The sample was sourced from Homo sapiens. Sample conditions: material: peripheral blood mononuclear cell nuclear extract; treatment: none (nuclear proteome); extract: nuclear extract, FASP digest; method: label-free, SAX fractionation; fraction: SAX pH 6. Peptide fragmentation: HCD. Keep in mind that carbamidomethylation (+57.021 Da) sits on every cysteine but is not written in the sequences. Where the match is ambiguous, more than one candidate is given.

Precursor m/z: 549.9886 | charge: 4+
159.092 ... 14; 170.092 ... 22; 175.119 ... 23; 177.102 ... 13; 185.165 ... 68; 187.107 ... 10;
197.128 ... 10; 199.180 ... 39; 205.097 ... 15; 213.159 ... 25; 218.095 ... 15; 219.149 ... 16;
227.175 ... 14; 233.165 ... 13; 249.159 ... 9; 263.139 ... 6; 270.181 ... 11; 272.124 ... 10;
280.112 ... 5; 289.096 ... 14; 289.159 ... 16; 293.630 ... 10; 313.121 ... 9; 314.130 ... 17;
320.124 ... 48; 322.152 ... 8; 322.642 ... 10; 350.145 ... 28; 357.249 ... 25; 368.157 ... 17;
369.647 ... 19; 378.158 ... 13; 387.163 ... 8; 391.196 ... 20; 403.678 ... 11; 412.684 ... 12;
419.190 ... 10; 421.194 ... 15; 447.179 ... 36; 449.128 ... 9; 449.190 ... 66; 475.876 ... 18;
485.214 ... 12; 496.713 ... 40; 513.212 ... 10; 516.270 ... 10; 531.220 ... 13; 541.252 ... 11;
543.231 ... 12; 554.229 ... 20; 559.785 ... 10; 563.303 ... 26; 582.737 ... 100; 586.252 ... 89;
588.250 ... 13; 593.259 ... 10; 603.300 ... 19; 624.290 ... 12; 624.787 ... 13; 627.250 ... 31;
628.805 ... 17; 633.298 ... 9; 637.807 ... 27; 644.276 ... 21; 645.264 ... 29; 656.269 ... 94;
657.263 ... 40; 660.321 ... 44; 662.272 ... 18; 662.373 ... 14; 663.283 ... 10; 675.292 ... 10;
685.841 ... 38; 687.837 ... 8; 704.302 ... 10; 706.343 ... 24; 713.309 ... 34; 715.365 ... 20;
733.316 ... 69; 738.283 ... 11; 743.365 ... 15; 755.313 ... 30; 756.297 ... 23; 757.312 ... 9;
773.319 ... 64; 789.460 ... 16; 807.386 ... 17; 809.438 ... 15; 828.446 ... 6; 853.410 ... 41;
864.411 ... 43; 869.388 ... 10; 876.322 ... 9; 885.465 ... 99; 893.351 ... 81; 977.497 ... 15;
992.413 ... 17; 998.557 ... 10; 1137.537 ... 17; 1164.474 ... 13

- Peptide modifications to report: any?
  No, there is none to report.

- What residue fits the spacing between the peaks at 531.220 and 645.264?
  The distance between the peaks is 114.044, which fits the residue mass of asparagine (N), 114.043.

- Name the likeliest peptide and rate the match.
  ETHYNQLFGDVCFHCNR - firm

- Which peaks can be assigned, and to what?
  175.119: y1 | 177.102: internal FG-CO | 205.097: internal FG | 272.124: internal GDV | 289.159: y2 | 293.630: y4++ | 314.130: b5-H2O++ | 320.124: internal FGD | 350.145: b3-H2O | 368.157: b3 | 378.158: b6-H2O++ | 387.163: b6++ | 419.190: internal FGDV | 447.179: y6++ | 449.190: y3 | 496.713: y7++ | 513.212: b4-H2O | 531.220: b4 | 543.231: internal HYNQ | 554.229: y8++ | 582.737: y9++ | 586.252: y4 | 627.250: b5-H2O | 644.276: b11-NH3++ | 645.264: b5 | 656.269: y10++ | 704.302: y11-NH3++ | 733.316: y5 | 755.313: b6-H2O | 756.297: b6-NH3 | 773.319: b6 | 869.388: b7-NH3 | 876.322: y6-NH3 | 893.351: y6 | 992.413: y7 | 1164.474: y9

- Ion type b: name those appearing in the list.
  b3, b4, b5 and b6.

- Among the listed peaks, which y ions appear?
  y1, y2, y3, y4, y5, y6, y7, y8, y9 and y10.